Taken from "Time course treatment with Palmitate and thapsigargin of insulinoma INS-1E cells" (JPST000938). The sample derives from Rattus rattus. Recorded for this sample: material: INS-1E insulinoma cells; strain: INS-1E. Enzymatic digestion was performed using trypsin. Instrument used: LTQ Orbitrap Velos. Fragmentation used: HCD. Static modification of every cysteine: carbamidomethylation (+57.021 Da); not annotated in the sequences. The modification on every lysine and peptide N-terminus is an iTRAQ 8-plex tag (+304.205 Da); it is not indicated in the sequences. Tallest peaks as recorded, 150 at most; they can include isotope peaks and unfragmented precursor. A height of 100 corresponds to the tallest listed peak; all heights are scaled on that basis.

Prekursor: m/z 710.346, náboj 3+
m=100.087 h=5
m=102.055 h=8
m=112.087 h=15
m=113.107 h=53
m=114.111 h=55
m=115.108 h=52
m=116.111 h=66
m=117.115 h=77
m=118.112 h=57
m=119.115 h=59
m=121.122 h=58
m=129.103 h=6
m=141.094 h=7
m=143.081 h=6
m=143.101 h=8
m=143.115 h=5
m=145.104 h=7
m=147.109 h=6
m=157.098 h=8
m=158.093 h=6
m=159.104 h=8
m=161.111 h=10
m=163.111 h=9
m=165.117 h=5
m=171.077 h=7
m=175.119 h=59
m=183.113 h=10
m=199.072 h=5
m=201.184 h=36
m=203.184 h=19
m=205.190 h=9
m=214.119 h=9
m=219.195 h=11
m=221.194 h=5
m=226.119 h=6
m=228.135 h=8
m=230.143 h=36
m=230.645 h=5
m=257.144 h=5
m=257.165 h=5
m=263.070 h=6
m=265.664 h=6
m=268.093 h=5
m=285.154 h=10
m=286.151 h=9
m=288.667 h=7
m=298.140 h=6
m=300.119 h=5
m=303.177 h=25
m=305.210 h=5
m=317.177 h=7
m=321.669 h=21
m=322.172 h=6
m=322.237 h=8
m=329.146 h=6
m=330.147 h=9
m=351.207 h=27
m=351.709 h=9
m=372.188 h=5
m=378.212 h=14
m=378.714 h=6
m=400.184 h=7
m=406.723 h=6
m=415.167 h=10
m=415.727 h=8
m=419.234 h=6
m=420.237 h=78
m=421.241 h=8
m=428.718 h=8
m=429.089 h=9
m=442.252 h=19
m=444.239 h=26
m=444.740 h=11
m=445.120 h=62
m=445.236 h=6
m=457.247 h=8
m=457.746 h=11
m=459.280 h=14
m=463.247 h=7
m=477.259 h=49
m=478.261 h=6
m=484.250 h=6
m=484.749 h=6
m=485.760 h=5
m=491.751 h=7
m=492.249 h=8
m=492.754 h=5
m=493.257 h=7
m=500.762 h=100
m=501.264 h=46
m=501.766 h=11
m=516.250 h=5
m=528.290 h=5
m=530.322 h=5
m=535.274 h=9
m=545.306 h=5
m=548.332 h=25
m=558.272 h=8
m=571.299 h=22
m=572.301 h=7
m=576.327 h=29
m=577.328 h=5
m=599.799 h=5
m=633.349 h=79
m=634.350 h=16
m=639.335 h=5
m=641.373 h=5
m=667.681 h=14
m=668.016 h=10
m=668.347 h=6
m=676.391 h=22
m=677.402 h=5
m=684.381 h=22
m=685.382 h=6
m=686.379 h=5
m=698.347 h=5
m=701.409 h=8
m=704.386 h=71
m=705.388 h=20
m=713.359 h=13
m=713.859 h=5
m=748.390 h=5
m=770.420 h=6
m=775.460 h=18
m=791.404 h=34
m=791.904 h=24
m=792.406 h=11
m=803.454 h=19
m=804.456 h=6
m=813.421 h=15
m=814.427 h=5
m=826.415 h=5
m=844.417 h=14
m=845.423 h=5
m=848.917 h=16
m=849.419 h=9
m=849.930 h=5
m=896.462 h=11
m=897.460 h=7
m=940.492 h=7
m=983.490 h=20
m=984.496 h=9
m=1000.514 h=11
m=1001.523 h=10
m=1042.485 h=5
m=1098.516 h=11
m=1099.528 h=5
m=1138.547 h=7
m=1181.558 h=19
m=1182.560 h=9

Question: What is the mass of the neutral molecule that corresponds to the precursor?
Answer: Multiplying (m/z − 1.00728) by 3 gives a neutral mass of 2128.016 Da.

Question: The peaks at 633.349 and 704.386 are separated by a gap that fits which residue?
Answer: The distance between the peaks is 71.037, which fits the residue mass of alanine (A), 71.037.

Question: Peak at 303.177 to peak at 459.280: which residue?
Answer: Gap of 156.103 observed, consistent with residue mass 156.101 for arginine (R).

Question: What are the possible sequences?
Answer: DGVGAVM[Oxidation]DSM[Oxidation]ELERQR
Est. probability: 0.99

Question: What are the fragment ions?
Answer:
102.06 → imm(E)
112.09 → imm(R-NH3)
113.11 → tag reporter
114.11 → tag reporter
115.11 → tag reporter
116.11 → tag reporter
117.12 → tag reporter
118.11 → tag reporter
119.12 → tag reporter
121.12 → tag reporter
129.10 → GV-CO internal
157.10 → GV internal
158.09 → y1-NH3+
175.12 → y1+
214.12 → GVG internal
228.14 → VGA internal
230.14 → y3++
230.65 → y3++ iso1
263.07 → M[Oxidation]D internal
285.15 → GVGA internal
286.15 → y2-NH3+
303.18 → y2+
305.21 → intact tag
351.21 → y5++
351.71 → y5++ iso1
406.72 → y6-H2O++
415.73 → y6++
420.24 → b1+
421.24 → b1+ iso1
442.25 → y3-NH3+
459.28 → y3+
477.26 → b2+
478.26 → b2+ iso1
548.33 → a3+
571.30 → y4-NH3+
572.30 → y4-NH3+ iso1
576.33 → b3+
577.33 → b3+ iso1
633.35 → b4+
634.35 → b4+ iso1
676.39 → a5+
677.40 → a5+ iso1
684.38 → y5-NH3+
685.38 → y5-NH3+ iso1
686.38 → y5-NH3+ iso2
701.41 → y5+
704.39 → b5+
705.39 → b5+ iso1
775.46 → a6+
803.45 → b6+
804.46 → b6+ iso1
813.42 → y6-NH3+
814.43 → y6-NH3+ iso1
1000.51 → y8-CH4SO+
1001.52 → b8-CH4SO+

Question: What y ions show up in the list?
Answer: y1, y2, y3, y5 and y6.

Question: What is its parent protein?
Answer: Elongation factor G, mitochondrial (Gfm1, Q07803, Rattus norvegicus), residues 84 to 99.

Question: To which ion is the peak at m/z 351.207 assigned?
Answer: The peak at m/z 351.207 is the ion y5++, which here means the last 5 residues (LERQR), charge 2+.

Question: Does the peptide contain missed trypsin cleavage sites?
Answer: The missed-cleavage count is 1, with no cut after R14.